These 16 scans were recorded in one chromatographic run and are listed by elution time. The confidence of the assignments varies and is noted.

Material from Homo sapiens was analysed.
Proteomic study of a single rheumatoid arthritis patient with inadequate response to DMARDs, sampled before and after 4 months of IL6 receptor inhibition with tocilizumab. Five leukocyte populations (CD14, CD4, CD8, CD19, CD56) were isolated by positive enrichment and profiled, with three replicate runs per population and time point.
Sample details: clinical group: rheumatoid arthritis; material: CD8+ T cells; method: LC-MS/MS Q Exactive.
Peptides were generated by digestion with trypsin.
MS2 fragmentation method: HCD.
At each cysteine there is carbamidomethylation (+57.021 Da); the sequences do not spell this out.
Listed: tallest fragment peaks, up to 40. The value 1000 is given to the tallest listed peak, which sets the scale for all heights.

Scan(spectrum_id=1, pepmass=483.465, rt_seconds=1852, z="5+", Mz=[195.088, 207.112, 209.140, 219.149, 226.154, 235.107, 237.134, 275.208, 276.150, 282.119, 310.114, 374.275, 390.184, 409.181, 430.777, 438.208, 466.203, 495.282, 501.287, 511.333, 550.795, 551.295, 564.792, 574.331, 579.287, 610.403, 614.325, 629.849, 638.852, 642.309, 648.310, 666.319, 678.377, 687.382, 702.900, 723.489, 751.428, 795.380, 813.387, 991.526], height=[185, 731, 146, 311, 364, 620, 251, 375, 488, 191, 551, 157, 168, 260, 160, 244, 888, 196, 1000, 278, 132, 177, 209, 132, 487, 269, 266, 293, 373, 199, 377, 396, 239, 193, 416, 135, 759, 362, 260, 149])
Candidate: N[Deamidated]GHVGISFVPKETGEHLVHVKK
Confidence in the match: 99%
Modifications: deamidation on N1; From protein: Filamin-A (FLNA, P21333); Observed mass: 2412.289 Da; Residues whose order the peaks leave open: N1-H3, T13-E15
Fragment assignments: int(GH) at 195.088 | int(SF-CO) at 207.112 | int(HV-CO) at 209.140 | int(PK) at 226.154 | int(SF) at 235.107 | int(HV) at 237.134 | y2 at 275.208 | a3 at 282.119 | b3 at 310.114 | y3 at 374.275 | b4 at 409.181 | y7(2+) at 430.777 | a5 at 438.208 | b5 at 466.203 | y13(3+) at 501.287 | y4 at 511.333 | a6 at 551.295 | y10(2+) at 574.331 | b6 at 579.287 | y5 at 610.403 | y11-H2O(2+) at 629.849 | y11(2+) at 638.852 | int(PKETGE) at 642.309 | b7-H2O at 648.310 | b7 at 666.319 | y12(2+) at 702.900 | y6 at 723.489 | y13(2+) at 751.428 | b8-H2O at 795.380 | b8 at 813.387

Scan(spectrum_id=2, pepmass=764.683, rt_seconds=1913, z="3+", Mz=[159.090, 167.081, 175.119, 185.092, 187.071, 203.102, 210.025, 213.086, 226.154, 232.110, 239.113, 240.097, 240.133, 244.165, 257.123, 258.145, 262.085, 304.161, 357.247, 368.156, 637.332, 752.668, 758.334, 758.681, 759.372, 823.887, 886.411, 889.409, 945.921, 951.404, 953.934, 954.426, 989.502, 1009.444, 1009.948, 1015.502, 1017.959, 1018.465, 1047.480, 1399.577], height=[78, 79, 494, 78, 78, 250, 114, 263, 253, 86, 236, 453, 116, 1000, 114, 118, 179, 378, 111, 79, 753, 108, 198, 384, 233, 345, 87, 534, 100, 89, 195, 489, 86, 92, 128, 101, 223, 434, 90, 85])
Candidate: QQQEMEEDQRWLEKEER picked at isotope +1
Confidence in the match: 90%
Modifications: none; From protein: Focal adhesion kinase 1 (PTK2, Q05397); Observed mass: 2291.027 Da (M+1 peak); Residues whose order the peaks leave open: E7-D8, Q9-R10, W11-E15
Fragment assignments: immonium W at 159.090 | y1 at 175.119 | b2-H2O at 239.113 | b2-NH3 at 240.097 | int(EK-H2O) at 240.133 | b2 at 257.123 | int(EK) at 258.145 | y2 at 304.161 | b3-NH3 at 368.156 | y9(2+) at 637.332 | precursor-H2O(3+) at 758.334 | precursor-NH3(3+) at 758.681 | y11(2+) at 759.372 | y12(2+) at 823.887 | y13(2+) at 889.409 | y14(2+) at 953.934 | y7 at 989.502 | y15-NH3(2+) at 1009.444 | y15-NH3(2+) iso1 at 1009.948 | y15(2+) at 1017.959 | y15(2+) iso1 at 1018.465

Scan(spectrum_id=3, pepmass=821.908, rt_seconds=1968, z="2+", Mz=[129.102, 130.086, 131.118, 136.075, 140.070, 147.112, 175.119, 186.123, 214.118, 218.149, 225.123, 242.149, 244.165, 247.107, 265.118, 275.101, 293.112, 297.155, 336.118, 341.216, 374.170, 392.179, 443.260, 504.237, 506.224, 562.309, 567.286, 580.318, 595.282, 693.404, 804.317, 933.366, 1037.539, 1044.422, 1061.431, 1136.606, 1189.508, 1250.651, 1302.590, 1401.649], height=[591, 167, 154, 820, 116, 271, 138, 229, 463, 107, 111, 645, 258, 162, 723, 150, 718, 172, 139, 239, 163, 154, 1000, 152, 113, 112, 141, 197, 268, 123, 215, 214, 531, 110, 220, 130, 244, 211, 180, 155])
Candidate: EYVNVSQELHPGAAK picked at isotope +1
Confidence in the match: 90%
Modifications: none; From protein: Linker for activation of T-cells family member 1 (LAT, O43561); Observed mass: 1641.801 Da (M+1 peak); Residues whose order the peaks leave open: E1-Y2, S6-E8, P11-A13
Fragment assignments: y1-H2O at 129.102 | y1-NH3 at 130.086 | immonium Y at 136.075 | y1 at 147.112 | int(VN-CO) at 186.123 | int(VN) at 214.118 | y2 at 218.149 | a2 at 265.118 | b2-H2O at 275.101 | b2 at 293.112 | int(PGAA) at 297.155 | b3-H2O at 374.170 | b3 at 392.179 | y5 at 443.260 | b4 at 506.224 | y6 at 580.318 | y7 at 693.404 | y10 at 1037.539 | y11 at 1136.606 | y12 at 1250.651

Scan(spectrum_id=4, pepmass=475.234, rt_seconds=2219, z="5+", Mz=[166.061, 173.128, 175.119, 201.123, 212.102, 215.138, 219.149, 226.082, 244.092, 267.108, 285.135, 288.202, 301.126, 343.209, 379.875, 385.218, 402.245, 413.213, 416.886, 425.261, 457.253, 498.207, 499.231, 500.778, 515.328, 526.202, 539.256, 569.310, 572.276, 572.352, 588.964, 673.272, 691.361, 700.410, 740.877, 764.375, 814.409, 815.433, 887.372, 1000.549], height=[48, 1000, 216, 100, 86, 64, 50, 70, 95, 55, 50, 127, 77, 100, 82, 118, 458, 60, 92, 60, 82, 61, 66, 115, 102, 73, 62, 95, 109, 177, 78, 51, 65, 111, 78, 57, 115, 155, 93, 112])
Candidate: SLENYHFVDEHGKDQGINIR picked at isotope +1
Confidence in the match: 90%
Modifications: none; From protein: Clathrin interactor 1 (CLINT1, Q14677); Observed mass: 2371.134 Da (M+1 peak); Residues whose order the peaks leave open: S1-L2, E3-Y5, V8-E10, G12-K13
Fragment assignments: a2 at 173.128 | y1 at 175.119 | b2 at 201.123 | int(EN-H2O) at 226.082 | int(EN) at 244.092 | int(EH) at 267.108 | int(HF) at 285.135 | y2 at 288.202 | int(YH) at 301.126 | y10(3+) at 379.875 | y3-NH3 at 385.218 | y3 at 402.245 | int(QGIN) at 413.213 | int(HFVD) at 499.231 | y9(2+) at 500.778 | y4 at 515.328 | y10(2+) at 569.310 | y5 at 572.352 | y15(3+) at 588.964 | y6 at 700.410 | y13(2+) at 740.877 | y14(2+) at 814.409 | y7 at 815.433 | y9 at 1000.549

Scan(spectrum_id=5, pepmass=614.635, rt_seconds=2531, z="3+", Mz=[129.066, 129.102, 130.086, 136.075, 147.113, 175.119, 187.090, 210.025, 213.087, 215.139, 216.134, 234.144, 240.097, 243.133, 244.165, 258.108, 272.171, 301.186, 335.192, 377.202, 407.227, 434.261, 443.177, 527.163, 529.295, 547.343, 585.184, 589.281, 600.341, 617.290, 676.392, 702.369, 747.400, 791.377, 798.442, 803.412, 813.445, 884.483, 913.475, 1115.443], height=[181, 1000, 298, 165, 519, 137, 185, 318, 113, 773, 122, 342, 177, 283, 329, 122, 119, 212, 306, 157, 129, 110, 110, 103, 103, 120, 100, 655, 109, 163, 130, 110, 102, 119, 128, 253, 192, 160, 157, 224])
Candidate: LEQENDDLAHELVTSK picked at isotope +1
Confidence in the match: 90%
Modifications: none; Observed mass: 1840.883 Da (M+1 peak); Residues whose order the peaks leave open: L1-E2, Q3-L8
Fragment assignments: y1-H2O at 129.102 | y1-NH3 at 130.086 | y1 at 147.113 | a2 at 215.139 | y2-H2O at 216.134 | y2 at 234.144 | b2 at 243.133 | y3 at 335.192 | y7(2+) at 407.227 | y4 at 434.261 | y5 at 547.343 | y6 at 676.392 | y14-NH3(2+) at 791.377 | y7 at 813.445 | y8 at 884.483

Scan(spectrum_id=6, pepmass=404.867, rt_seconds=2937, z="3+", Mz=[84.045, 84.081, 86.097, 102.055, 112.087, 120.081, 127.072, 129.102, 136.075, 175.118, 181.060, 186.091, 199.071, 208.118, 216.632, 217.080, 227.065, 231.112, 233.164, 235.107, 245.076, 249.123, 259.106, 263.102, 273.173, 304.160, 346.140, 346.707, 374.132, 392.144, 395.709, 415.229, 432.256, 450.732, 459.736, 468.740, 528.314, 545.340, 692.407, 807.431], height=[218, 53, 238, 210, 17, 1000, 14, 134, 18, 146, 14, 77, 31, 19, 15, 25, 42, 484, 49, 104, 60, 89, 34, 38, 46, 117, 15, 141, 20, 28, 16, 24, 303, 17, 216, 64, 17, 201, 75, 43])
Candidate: EFEDFLKER
Confidence in the match: 99%
Modifications: none; From protein: Proline-serine-threonine phosphatase-interacting protein 2 (PSTPIP2, Q9H939); Observed mass: 1211.579 Da; Residues whose order the peaks leave open: E1-F2
Fragment assignments: immonium E-H2O at 84.045 | immonium K-NH3 at 84.081 | immonium L/I at 86.097 | a1 at 102.055 | immonium R-NH3 at 112.087 | immonium F at 120.081 | y1 at 175.118 | y3-NH3(2+) at 208.118 | y3(2+) at 216.632 | int(ED-CO) at 217.080 | int(ED-H2O) at 227.065 | int(DF-CO) at 235.107 | int(ED) at 245.076 | a2 at 249.123 | b2-H2O at 259.106 | int(DF) at 263.102 | y4(2+) at 273.173 | y2 at 304.160 | y5(2+) at 346.707 | int(FED-H2O) at 374.132 | int(FED) at 392.144 | y6-NH3(2+) at 395.709 | y3-NH3 at 415.229 | y3 at 432.256 | y7-H2O(2+) at 459.736 | y7(2+) at 468.740 | y4-NH3 at 528.314 | y4 at 545.340 | y5 at 692.407 | y6 at 807.431

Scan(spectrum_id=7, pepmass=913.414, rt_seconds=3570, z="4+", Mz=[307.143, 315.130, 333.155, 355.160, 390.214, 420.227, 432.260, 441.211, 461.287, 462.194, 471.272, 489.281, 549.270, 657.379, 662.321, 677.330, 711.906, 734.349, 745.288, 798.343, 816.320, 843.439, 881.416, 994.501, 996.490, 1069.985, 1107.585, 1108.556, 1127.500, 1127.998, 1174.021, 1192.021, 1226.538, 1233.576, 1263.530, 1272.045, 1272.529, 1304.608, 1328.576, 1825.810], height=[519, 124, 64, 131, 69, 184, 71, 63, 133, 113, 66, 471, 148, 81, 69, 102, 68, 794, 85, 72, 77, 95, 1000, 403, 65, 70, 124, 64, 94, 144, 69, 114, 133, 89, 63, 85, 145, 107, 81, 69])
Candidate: GKGFVPAGESSSEAGGENYKDADECLLFGQEICK picked at isotope +1
Confidence in the match: 85%
Modifications: only the fixed ones; From protein: Latent-transforming growth factor beta-binding protein 1 (LTBP1, Q14766); Observed mass: 3649.627 Da (M+1 peak); Residues whose order the peaks leave open: G1-F4, P6-A7, G8-E9, S10-E13, G15-A22, C33-K34
Fragment assignments: y2 at 307.143 | int(GQE) at 315.130 | int(FGQ) at 333.155 | int(PAGE) at 355.160 | b4 at 390.214 | y3 at 420.227 | int(KGFV) at 432.260 | y7(2+) at 441.211 | a5 at 461.287 | int(FGQE) at 462.194 | b5-H2O at 471.272 | b5 at 489.281 | y4 at 549.270 | b7 at 657.379 | y5 at 677.330 | y6 at 734.349 | b9 at 843.439 | y7 at 881.416 | y8 at 994.501 | b22(2+) at 1069.985 | y9 at 1107.585 | b23(2+) at 1127.500 | b23(2+) iso1 at 1127.998 | b24(2+) at 1192.021 | b13 at 1233.576 | b25-NH3(2+) at 1263.530 | b25(2+) at 1272.045 | b14 at 1304.608 | b26(2+) at 1328.576

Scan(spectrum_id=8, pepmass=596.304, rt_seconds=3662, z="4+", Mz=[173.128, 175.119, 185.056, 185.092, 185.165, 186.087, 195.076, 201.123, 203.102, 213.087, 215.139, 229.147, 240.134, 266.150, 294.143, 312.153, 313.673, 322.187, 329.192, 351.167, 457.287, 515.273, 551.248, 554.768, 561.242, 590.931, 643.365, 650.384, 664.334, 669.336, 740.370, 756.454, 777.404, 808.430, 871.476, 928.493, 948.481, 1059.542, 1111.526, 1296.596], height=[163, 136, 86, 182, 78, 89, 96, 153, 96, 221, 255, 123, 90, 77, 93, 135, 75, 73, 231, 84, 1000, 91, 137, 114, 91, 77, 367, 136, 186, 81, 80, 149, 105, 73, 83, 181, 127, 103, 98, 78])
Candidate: ETVGQSLLHQTQMGDIWPGRK picked at isotope +1
Confidence in the match: 85%
Modifications: none; From protein: Synaptotagmin-like protein 4 (SYTL4, Q96C24); Observed mass: 2381.187 Da (M+1 peak); Residues whose order the peaks leave open: E1-Q12, P18-K21
Fragment assignments: int(TV-CO) at 173.128 | int(GQ) at 186.087 | int(TV) at 201.123 | a2 at 203.102 | b2-H2O at 213.087 | y4(2+) at 229.147 | b3-H2O at 312.153 | y5-NH3(2+) at 313.673 | y5(2+) at 322.187 | y4 at 457.287 | y5 at 643.365 | y6 at 756.454 | y7 at 871.476 | y8 at 928.493 | b9-NH3 at 948.481 | y9 at 1059.542

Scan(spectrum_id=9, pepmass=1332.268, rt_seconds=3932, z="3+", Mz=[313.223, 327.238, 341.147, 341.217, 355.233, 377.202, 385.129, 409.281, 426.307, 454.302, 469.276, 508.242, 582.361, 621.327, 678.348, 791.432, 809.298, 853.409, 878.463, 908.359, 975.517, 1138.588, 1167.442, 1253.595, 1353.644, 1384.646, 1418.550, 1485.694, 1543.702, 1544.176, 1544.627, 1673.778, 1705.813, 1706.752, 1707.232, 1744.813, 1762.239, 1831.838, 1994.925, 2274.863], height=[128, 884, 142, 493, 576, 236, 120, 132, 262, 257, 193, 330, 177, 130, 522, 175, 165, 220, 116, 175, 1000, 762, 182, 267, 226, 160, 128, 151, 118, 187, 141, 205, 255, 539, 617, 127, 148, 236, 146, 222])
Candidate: LAGIVQPNDGQCHVGSDN[Deamidated]HYSASTTMDYPSLGLMTEK
Confidence in the match: 45%
Alternative assignments: LAGIVQPNDGQ[Deamidated]CHVGSDNHYSASTTMDYPSLGLMTEK (prob. 25%); LAGIVQPNDGQCHVGSDNHYSASTTMDYPSLGLMTEK picked at isotope +1 (prob. 15%); LAGIVQPN[Deamidated]DGQCHVGSDNHYSASTTMDYPSLGLMTEK (prob. 10%)
From protein: Integrin beta-3 (ITGB3, P05106); Observed mass: 3993.782 Da
Fragment assignments for the first candidate: a4 at 327.238 | int(IVQ) at 341.217 | b4 at 355.233 | y3 at 377.202 | a5 at 426.307 | b5 at 454.302 | y4 at 508.242 | b6 at 582.361 | y5 at 621.327 | y6 at 678.348 | y7 at 791.432 | y8 at 878.463 | y9 at 975.517 | y10 at 1138.588 | b12 at 1253.595 | y12 at 1384.646 | y13 at 1485.694 | y15 at 1673.778 | y31(2+) at 1707.232 | y16 at 1744.813 | y32-H2O(2+) at 1762.239 | y17 at 1831.838

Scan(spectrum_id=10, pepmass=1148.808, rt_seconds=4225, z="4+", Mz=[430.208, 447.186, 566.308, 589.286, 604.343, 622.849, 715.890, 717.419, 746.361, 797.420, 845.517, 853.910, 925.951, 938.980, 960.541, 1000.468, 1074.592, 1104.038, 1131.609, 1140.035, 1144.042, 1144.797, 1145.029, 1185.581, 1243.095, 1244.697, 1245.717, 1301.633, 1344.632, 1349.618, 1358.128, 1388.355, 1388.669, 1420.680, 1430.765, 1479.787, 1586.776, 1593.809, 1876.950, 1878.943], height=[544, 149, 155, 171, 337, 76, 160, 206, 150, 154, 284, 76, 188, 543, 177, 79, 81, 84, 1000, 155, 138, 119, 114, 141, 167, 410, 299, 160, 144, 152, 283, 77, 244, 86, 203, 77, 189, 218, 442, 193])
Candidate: KWDPYKQGFGNVATNTDGKNYCGLPGEYWLGNDKISQLTR picked at isotope +1
Confidence in the match: 85%
Modifications: only the fixed ones; From protein: Fibrinogen beta chain (FGB, P02675); Observed mass: 4591.203 Da (M+1 peak); Residues whose order the peaks leave open: K1-D3, P4-V12, T16-N20, C22-L24, P25-E27, S36-R40
Fragment assignments: b3 at 430.208 | int(PGEY) at 447.186 | y10(2+) at 566.308 | y5 at 604.343 | y11(2+) at 622.849 | y12(2+) at 715.890 | y6 at 717.419 | b13(2+) at 746.361 | y13(2+) at 797.420 | y7 at 845.517 | b15(2+) at 853.910 | y16(2+) at 938.980 | y8 at 960.541 | y26(3+) at 1000.468 | y9 at 1074.592 | y19(2+) at 1104.038 | y10 at 1131.609 | precursor-H2O(4+) at 1144.042 | y20(2+) at 1185.581 | y11 at 1244.697 | b24-NH3(2+) at 1349.618 | b24(2+) at 1358.128 | b12 at 1420.680 | y12 at 1430.765 | y13 at 1593.809 | y16 at 1876.950

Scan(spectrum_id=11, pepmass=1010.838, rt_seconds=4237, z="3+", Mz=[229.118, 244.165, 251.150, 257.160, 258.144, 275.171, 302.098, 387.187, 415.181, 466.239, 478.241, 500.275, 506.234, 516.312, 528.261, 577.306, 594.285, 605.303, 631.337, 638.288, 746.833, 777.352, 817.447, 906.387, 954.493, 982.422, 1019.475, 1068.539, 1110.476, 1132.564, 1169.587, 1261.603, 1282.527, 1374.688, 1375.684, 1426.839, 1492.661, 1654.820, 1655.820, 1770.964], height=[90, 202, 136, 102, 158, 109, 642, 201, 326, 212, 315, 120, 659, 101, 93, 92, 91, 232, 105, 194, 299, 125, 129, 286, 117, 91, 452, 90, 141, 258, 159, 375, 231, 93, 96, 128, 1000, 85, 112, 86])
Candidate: [Carbamyl]-KEKEVVVRADDLLPLGDQTQDGDFGSR
Confidence in the match: 60%
Observed mass: 3029.492 Da
Fragment assignments: int(ADD) at 302.098 | int(EKE) at 387.187 | int(ADDL) at 415.181 | y4 at 466.239 | y6 at 638.288 | y14(2+) at 746.833 | y9 at 982.422 | y10 at 1110.476 | y12 at 1282.527 | y14 at 1492.661

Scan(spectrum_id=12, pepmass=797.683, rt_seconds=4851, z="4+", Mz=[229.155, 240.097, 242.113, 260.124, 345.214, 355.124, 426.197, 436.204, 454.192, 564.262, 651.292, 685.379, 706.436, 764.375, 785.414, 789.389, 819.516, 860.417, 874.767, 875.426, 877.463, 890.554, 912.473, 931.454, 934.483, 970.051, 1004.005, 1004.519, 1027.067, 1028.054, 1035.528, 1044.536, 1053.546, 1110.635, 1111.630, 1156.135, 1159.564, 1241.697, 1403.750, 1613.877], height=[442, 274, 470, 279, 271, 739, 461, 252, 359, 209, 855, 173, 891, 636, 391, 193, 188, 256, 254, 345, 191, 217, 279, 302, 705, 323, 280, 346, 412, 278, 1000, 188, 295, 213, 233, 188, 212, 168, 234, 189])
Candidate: VRTELADKVTKLQVELDNVTGLLSQSDSK picked at isotope +1
Confidence in the match: 85%
Modifications: none; From protein: Myosin-9 (MYH9, P35579); Observed mass: 3186.703 Da (M+1 peak); Residues whose order the peaks leave open: V1-D7, K8-D17, S26-K29
Fragment assignments: y4 at 436.204 | y5 at 564.262 | y6 at 651.292 | y7 at 764.375 | b7 at 785.414 | y8 at 877.463 | y9 at 934.483 | b17(2+) at 970.051 | b18(2+) at 1027.067 | y10 at 1035.528

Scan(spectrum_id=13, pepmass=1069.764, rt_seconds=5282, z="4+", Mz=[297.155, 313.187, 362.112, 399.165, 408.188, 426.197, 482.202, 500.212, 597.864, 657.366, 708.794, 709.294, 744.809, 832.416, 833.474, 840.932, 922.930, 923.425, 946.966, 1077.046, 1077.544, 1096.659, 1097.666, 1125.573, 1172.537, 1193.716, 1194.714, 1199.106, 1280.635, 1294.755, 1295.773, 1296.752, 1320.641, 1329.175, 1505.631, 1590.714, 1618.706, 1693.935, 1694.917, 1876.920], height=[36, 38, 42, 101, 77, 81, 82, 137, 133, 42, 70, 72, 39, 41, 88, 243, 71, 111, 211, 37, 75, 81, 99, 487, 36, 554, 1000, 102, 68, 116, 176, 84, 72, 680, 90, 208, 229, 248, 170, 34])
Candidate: NSCISGERGEEQSAIPYFPFIPDQPFRVEILCEHPR picked at isotope +1
Confidence in the match: 90%
Modifications: only the fixed ones; From protein: Galectin-related protein (LGALSL, Q3ZCW2); Observed mass: 4275.027 Da (M+1 peak); Residues whose order the peaks leave open: N1-C3, I4-A14, F20-I21, P22-D23, Q24-R36
Fragment assignments: b3 at 362.112 | int(PYF) at 408.188 | b13-H2O(2+) at 708.794 | b13-H2O(2+) iso1 at 709.294 | b14-NH3(2+) at 744.809 | y13-NH3(2+) at 832.416 | y13(2+) at 840.932 | y15(2+) at 946.966 | y17(2+) at 1077.046 | y17(2+) iso1 at 1077.544 | y18(2+) at 1125.573 | y19(2+) at 1199.106 | y20(2+) at 1280.635 | y21-NH3(2+) at 1320.641 | y21(2+) at 1329.175 | b14 at 1505.631 | a15 at 1590.714 | b15 at 1618.706

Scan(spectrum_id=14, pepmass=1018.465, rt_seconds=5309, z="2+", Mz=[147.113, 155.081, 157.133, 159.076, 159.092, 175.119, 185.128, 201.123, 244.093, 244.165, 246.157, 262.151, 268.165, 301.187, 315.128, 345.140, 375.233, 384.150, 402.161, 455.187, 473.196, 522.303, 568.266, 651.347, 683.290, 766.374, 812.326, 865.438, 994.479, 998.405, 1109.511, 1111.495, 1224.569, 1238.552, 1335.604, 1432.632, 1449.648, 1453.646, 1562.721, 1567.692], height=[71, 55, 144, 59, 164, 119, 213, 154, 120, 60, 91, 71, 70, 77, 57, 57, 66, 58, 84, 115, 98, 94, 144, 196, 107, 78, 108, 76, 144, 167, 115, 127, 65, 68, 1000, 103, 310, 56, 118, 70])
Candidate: GTQDALNPEDEVDEFLSR picked at isotope +1
Confidence in the match: 90%
Modifications: none; From protein: Adenylate cyclase type 6 (ADCY6, O43306); Observed mass: 2034.915 Da (M+1 peak); Residues whose order the peaks leave open: G1-T2, Q3-D4
Fragment assignments: int(AL-CO) at 157.133 | b2 at 159.076 | y1 at 175.119 | int(AL) at 185.128 | int(LS) at 201.123 | int(QD) at 244.093 | y2 at 262.151 | int(QDA) at 315.128 | int(TQD) at 345.140 | y3 at 375.233 | b4-H2O at 384.150 | b4 at 402.161 | b5-H2O at 455.187 | b5 at 473.196 | y4 at 522.303 | b6-H2O at 568.266 | y5 at 651.347 | y6 at 766.374 | y7 at 865.438 | y8 at 994.479 | y9 at 1109.511 | y10 at 1238.552 | y11 at 1335.604 | y12-NH3 at 1432.632 | y12 at 1449.648 | y13 at 1562.721

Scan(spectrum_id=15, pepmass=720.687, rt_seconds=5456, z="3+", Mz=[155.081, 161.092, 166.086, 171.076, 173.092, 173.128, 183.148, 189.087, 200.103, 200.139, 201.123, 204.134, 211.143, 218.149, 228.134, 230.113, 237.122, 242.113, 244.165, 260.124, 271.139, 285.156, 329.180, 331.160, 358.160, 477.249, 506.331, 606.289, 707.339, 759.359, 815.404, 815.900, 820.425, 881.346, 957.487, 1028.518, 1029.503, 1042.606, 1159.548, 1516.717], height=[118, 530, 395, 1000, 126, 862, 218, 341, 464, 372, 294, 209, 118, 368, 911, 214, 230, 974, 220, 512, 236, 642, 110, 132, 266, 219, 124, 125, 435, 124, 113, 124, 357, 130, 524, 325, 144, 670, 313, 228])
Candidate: TSAAAQLDELMAHLTEMQAK picked at isotope +1
Confidence in the match: 90%
Modifications: none; From protein: Leupaxin (LPXN, O60711); Observed mass: 2159.039 Da (M+1 peak); Residues whose order the peaks leave open: A5-Q6, D8-L10, M17-Q18, A19-K20
Fragment assignments: a2 at 161.092 | b2-H2O at 171.076 | b2 at 189.087 | int(AQ) at 200.103 | y2-H2O at 200.139 | y2-NH3 at 201.123 | y2 at 218.149 | int(SAA) at 230.113 | b3-H2O at 242.113 | b3 at 260.124 | int(AAQ) at 271.139 | y3-NH3 at 329.180 | b4 at 331.160 | int(LDE) at 358.160 | y4 at 477.249 | y5 at 606.289 | y6 at 707.339 | y14(2+) at 815.404 | y14(2+) iso1 at 815.900 | y7 at 820.425 | y8 at 957.487 | y9 at 1028.518 | y19(2+) at 1029.503 | y10 at 1159.548 | y13 at 1516.717

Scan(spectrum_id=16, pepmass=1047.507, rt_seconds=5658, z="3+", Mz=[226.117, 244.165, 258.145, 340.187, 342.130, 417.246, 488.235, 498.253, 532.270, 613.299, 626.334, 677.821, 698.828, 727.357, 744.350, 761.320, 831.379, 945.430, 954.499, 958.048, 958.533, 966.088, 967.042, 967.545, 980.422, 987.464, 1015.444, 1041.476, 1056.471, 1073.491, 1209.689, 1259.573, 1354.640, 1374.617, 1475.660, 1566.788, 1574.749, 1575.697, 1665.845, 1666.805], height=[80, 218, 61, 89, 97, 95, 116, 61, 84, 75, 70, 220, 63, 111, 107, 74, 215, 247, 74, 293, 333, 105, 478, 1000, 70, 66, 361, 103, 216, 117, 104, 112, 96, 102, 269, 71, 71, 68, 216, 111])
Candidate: ESLDNRNWPLEVLVTDSVQNSPDDLER
Confidence in the match: 99%
Modifications: none; From protein: Cas scaffolding protein family member 4 (CASS4, Q9NQ75); Observed mass: 3139.499 Da; Residues whose order the peaks leave open: E1-W8, P9-L10, S17-V18, P22-D23, L25-R27
Fragment assignments: int(PLE) at 340.187 | y3 at 417.246 | y4 at 532.270 | b10(2+) at 613.299 | b11(2+) at 677.821 | b12(2+) at 727.357 | y6 at 744.350 | y7 at 831.379 | y8 at 945.430 | a8 at 987.464 | b8 at 1015.444 | y9-NH3 at 1056.471 | y9 at 1073.491 | y11 at 1259.573 | b11 at 1354.640 | y12 at 1374.617 | y13 at 1475.660 | b13 at 1566.788 | y14 at 1574.749 | b14 at 1665.845